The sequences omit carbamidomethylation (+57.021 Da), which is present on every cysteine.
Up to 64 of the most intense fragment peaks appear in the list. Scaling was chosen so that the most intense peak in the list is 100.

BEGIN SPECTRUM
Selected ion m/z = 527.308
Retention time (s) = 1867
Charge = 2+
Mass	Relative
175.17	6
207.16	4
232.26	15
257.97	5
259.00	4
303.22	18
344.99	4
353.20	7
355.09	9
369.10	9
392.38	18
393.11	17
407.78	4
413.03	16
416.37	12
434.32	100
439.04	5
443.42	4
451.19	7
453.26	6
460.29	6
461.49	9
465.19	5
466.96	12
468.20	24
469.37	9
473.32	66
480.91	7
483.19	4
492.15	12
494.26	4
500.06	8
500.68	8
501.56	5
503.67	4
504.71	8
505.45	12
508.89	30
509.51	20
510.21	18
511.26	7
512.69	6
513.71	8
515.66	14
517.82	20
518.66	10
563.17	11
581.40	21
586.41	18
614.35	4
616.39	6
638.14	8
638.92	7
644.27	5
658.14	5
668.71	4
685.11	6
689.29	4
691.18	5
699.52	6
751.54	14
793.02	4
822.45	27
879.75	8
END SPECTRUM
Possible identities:
1. DAPALIGLAGR (confidence 99%)
PTMs: none; Chemical formula: C46H80N14O14; Theoretical neutral mass: 1052.5978 Da; Matched intensity: 45%; Cleavages seen: 8 of 10; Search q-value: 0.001; Protein: Retrotransposon hot spot (RHS) protein, putative (3B10.180, Q584M8); Measured neutral mass: 1052.601 Da; Stretches of unproven order: D1-A2, P3-A4
Ions assigned: 175.17 [y1], 232.26 [y2], 303.22 [y3], 416.37 [y4], 473.32 [y5], 586.41 [y6], 699.52 [y7], 434.32 [y9 2+], 355.09 [b4], 468.20 [b5], 581.40 [b6], 751.54 [b8], 822.45 [b9], 469.37 [b5 13C]

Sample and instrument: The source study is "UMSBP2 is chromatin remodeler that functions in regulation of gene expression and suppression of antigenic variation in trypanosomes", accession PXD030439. In terms of species, the sample is from Trypanosoma brucei. The sample: material: cell lysate; treatment: affinity pull-down with TbUMSBP2 bait; extract: high-salt eluate, SDS-PAGE gel band, tryptic digest. Peptides were generated by digestion with trypsin. Mass spectrometer: LTQ Orbitrap. Fragmentation method: CID. Expect fragment mass errors of up to 0.5 m/z.